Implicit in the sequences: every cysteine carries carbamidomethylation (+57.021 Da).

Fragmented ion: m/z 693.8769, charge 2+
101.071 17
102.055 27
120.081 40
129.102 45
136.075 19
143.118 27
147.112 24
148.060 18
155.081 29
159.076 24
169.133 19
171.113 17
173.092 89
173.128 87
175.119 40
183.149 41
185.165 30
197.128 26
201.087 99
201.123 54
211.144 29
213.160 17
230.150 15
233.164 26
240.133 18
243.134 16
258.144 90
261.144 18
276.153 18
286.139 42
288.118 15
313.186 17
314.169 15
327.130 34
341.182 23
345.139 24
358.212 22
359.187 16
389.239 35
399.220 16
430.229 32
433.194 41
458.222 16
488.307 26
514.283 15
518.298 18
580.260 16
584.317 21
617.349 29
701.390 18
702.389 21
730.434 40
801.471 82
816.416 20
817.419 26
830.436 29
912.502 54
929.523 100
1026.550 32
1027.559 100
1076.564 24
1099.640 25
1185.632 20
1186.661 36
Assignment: AESGIQALEVLEK
Confidence in the match: confident
Close rivals: nothing close
Chemical formula: C60H103N15O22 | Calculated mass: 1385.7402 Da | Matched intensity: 47% | Bond coverage: 11 of 12 | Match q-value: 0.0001 | Neutral mass: 1385.739 Da | Order taken from the database: A1-E2
Marked peaks: 147.112 is y1, 276.153 is y2, 389.239 is y3, 488.307 is y4, 617.349 is y5, 730.434 is y6, 801.471 is y7, 929.523 is y8, 1099.640 is y10, 1186.661 is y11, 201.087 is b2, 288.118 is b3, 345.139 is b4, 458.222 is b5, 129.102 is y1-18, 258.144 is y2-18, 912.502 is y8-17, 327.130 is b4-18, 173.092 is a2, 430.229 is a5, 313.186 is int(IQA), 314.169 is int(ALE), 101.071 is imm. Q, 102.055 is imm. E

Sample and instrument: Sample conditions: organism: cyanobacterial consortium (Candidatus Phormidium alkaliphilum with heterotrophic bacteria); material: cell pellet; treatment: 13C-bicarbonate (2% 13C); setting: stirred photobioreactor, 16:8 h light:dark. Proteolytic enzyme: trypsin. Peptides were fragmented with HCD and the spectra were recorded on Q Exactive.